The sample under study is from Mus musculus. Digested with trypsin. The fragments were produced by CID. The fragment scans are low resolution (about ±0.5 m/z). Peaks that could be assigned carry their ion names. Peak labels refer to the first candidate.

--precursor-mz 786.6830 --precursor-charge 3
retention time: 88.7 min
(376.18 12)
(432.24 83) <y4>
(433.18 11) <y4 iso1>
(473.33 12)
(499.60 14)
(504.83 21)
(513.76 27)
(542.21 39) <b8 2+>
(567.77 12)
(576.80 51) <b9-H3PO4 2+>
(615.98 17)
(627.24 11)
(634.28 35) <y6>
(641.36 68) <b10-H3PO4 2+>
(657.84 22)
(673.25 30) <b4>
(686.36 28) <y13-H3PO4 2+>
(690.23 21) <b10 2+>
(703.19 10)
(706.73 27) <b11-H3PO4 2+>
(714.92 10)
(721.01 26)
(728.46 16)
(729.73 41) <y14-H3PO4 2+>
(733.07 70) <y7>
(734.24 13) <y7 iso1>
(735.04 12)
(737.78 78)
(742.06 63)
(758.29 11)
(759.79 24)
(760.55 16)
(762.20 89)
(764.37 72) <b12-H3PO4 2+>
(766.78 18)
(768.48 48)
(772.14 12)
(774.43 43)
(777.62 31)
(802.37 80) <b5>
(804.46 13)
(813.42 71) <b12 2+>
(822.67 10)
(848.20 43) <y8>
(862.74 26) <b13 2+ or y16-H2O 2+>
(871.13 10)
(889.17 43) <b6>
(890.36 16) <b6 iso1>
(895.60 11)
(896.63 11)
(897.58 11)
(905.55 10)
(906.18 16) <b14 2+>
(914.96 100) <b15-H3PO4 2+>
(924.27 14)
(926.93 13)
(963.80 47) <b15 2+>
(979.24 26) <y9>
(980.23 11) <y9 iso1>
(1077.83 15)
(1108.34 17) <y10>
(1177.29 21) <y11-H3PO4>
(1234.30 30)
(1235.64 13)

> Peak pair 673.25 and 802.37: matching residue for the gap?
With a residue mass of 129.04, glutamate (E) matches the gap of 129.12.

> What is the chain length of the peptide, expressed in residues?
Peptide length = 19 residues.

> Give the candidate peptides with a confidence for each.
[TMT6plex]-IC[Carbamidomethyl]IGESHGS[Phospho]EMDVSDLGSR (99%)

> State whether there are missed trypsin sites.
None were missed.

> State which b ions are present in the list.
b4, b5, b6, b8, b10, b12, b14 and b15.

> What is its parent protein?
Single Ig IL-1-related receptor (Sigirr, Q9JLZ8), residues 374 to 392.